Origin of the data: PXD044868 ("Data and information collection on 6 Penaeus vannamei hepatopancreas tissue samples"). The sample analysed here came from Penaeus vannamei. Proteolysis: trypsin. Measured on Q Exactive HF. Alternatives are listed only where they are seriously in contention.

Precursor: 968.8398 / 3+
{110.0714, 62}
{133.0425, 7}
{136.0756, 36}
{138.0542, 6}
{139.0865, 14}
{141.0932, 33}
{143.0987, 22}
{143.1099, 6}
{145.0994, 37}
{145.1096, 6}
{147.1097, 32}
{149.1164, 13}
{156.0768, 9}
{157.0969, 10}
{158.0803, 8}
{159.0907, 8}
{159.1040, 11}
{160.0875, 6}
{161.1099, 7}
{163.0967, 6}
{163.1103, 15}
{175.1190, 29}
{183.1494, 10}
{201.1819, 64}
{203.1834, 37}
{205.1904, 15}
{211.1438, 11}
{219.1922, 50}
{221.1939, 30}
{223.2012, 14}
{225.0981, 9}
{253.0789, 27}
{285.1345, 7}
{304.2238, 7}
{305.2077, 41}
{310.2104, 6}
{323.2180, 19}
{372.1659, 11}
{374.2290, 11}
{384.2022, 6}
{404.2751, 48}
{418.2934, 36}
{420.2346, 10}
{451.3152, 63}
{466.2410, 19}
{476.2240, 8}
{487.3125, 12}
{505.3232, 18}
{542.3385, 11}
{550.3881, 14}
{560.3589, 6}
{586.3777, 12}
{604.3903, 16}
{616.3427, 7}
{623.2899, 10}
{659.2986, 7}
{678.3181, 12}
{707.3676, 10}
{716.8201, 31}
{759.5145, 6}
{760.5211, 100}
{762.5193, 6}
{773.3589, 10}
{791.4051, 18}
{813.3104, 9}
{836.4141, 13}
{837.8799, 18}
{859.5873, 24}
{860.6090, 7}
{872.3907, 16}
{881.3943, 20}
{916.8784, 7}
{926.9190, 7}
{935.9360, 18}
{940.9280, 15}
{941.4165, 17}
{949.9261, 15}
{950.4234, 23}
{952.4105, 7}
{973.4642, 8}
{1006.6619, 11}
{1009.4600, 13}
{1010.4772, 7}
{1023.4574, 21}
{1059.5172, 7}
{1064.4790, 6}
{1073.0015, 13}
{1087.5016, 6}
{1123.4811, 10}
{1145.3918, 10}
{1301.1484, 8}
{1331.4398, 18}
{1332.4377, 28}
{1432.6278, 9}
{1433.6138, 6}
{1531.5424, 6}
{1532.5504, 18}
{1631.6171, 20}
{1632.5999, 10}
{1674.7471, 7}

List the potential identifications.
1) [iTRAQ8plex]-IC[Carbamidomethyl]EEHNTEDLESHFVPLVK[iTRAQ8plex]	very strong, 99%

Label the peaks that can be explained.
760.5211 y4 | 451.3152 y1 | 110.0714 imm. H | 418.2934 b1 | 716.8201 b9(2+) | 859.5873 y5 | 950.4234 b13(2+) iso1 | 1023.4574 b14(2+) | 881.3943 b12(2+) | 837.8799 b11(2+) | 941.4165 b13-NH3(2+) | 872.3907 b12-H2O(2+) | 940.9280 b13-H2O(2+) | 949.9261 b13(2+) | 550.3881 y2 | 1073.0015 b15(2+) | 836.4141 b4 | 1006.6619 y6 | 372.1659 int SHF | 773.3589 b10(2+) | 707.3676 b3 | 1432.6278 b9 | 973.4642 b5 | 1059.5172 a6 | 659.2986 b8(2+) | 1674.7471 b11 | 133.0425 imm. C(cam) | 310.2104 int VPL | 384.2022 int HFV | 1087.5016 b6 | 1064.4790 b15-NH3(2+)

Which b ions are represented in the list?
b1, b3, b4, b5, b6, b8, b9, b10, b11, b12, b13, b14 and b15.